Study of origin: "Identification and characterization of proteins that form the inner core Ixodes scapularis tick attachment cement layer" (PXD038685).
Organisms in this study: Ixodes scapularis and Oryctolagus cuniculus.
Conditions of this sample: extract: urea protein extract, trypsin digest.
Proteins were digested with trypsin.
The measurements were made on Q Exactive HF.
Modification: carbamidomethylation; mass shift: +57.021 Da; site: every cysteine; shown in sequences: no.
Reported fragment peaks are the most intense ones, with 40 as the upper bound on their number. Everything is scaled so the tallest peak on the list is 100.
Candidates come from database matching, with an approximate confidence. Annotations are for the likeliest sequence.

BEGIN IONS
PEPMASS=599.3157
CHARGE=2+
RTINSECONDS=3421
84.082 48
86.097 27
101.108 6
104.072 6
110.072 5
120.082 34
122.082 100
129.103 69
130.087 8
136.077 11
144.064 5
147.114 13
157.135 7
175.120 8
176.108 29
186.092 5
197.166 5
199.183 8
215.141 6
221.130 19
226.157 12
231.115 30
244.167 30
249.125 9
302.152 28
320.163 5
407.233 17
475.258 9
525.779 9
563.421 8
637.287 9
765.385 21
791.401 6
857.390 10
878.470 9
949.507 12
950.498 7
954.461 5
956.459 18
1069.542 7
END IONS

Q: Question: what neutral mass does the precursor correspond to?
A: 1196.617 Da [(m/z − 1.00728) × 2].

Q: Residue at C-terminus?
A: Lysine, written K.

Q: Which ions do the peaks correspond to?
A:
- y1, 147.114
- y2, 244.167
- y3, 407.233
- y5, 637.287
- y6, 765.385
- y7, 878.470
- y8, 949.507
- y8^2, 475.258
- y9^2, 525.779
- b2, 249.125
- b3, 320.163
- b7, 791.401
- b8, 954.461
- y1-H2O, 129.103
- y1-NH3, 130.087
- y2-H2O, 226.157
- b2-H2O, 231.115
- b3-H2O, 302.152
- a2, 221.130
- Imm-K-NH3, 84.082
- Imm-L/I, 86.097
- Imm-K, 101.108
- Imm-F, 120.082
- Imm-Y, 136.077

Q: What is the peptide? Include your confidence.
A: FTAIKDDYPK
Reliability: confident
Competing matches: none

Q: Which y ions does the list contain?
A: y1, y2, y3, y5, y6, y7, y8 and y9.

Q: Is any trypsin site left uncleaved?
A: No cut occurred after K5, so the count is 1.

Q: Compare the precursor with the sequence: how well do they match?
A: Calculated m/z 599.3111 implies an error of +7.6 ppm.

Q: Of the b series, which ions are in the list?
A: b2, b3, b7 and b8.